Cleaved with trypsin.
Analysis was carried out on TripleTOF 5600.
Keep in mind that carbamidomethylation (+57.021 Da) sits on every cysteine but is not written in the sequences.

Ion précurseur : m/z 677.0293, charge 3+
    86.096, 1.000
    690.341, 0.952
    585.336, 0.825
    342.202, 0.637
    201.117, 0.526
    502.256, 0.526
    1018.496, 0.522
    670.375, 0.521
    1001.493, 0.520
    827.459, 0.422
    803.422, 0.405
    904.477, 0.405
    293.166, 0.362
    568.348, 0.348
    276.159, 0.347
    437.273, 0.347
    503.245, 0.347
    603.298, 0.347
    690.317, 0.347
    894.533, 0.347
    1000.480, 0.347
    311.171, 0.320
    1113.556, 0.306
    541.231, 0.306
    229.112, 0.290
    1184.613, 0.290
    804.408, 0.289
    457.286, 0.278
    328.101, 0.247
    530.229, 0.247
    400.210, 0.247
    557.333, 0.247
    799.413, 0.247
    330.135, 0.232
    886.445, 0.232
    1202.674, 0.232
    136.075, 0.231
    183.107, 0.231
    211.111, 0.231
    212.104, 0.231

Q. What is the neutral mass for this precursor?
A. Applying (m/z − 1.00728) × 3 yields 2028.066 Da.

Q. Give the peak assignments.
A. 276.159 = y2, 502.256 = y4, 603.298 = y5, 690.341 = y6, 803.422 = y7, 904.477 = y8, 1018.496 = y9, 342.202 = b3, 827.459 = b7, 886.445 = y8-H2O, 1000.480 = y9-H2O, 1001.493 = y9-NH3, 1184.613 = y11-H2O, 211.111 = b2-H2O, 437.273 = b4-H2O, 86.096 = imm(L/I)

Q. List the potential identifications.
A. EVLLLMQALNTLSTPEEK
How sure: 99%

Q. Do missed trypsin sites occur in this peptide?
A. There are none.